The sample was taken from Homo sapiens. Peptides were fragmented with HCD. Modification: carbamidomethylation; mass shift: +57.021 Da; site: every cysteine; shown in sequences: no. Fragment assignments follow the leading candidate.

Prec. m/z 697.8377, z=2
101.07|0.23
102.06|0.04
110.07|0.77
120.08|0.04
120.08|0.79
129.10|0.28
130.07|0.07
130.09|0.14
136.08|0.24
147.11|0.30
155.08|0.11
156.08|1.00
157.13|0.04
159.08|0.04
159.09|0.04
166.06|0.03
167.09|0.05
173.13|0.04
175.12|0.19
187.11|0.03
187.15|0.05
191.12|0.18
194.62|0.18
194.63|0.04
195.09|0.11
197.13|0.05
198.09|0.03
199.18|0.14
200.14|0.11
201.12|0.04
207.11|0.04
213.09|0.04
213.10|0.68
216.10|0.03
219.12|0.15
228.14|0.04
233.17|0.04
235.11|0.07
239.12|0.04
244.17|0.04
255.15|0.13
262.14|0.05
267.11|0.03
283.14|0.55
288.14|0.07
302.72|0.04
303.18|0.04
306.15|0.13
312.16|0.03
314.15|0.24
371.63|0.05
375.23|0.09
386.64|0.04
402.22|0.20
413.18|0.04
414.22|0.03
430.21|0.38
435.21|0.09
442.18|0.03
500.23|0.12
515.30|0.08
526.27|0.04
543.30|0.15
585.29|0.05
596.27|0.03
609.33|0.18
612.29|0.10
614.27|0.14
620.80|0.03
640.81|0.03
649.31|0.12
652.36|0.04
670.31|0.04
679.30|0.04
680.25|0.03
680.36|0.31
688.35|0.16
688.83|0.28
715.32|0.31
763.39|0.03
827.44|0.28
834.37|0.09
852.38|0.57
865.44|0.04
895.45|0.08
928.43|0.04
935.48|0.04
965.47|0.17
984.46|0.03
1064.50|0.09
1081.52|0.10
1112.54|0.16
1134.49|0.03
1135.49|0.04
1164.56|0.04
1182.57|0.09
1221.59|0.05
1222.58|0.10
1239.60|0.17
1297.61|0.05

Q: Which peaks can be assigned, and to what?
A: 101.07 (imm(Q)) | 110.07 (imm(H)) | 120.08 (imm(F)) | 155.08 (b(2)) | 156.08 (y(1)) | 159.08 (int(TG)) | 159.09 (imm(W)) | 195.09 (y(2)-H2O) | 198.09 (int(TN-H2O)) | 213.10 (y(2)) | 216.10 (int(TN)) | 239.12 (int(HT)) | 255.15 (a(3)) | 283.14 (b(3)) | 288.14 (int(WT)) | 314.15 (y(3)) | 402.22 (a(4)) | 413.18 (b(4)-NH3) | 430.21 (b(4)) | 500.23 (y(4)) | 515.30 (a(5)) | 526.27 (b(5)-NH3) | 543.30 (b(5)) | 596.27 (y(5)-H2O) | 612.29 (y(10)-NH3²⁺) | 614.27 (y(5)) | 620.80 (y(10)²⁺) | 649.31 (y(11)²⁺) | 652.36 (a(6)) | 680.36 (b(6)) | 688.83 (precursor-H2O²⁺) | 715.32 (y(6)) | 763.39 (b(7)-H2O) | 834.37 (y(7)-H2O) | 852.38 (y(7)) | 895.45 (b(8)) | 965.47 (y(8)) | 1064.50 (b(9)-NH3) | 1081.52 (b(9)) | 1112.54 (y(9)) | 1164.56 (b(10)-H2O) | 1182.57 (b(10)) | 1221.59 (b(11)-H2O) | 1222.58 (b(11)-NH3) | 1239.60 (b(11)) | 1297.61 (y(11))

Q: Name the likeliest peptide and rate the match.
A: PGQFIHTNWTGH - firm

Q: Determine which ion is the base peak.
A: m/z 156.08: y(1), the last residue (H), charge 1+.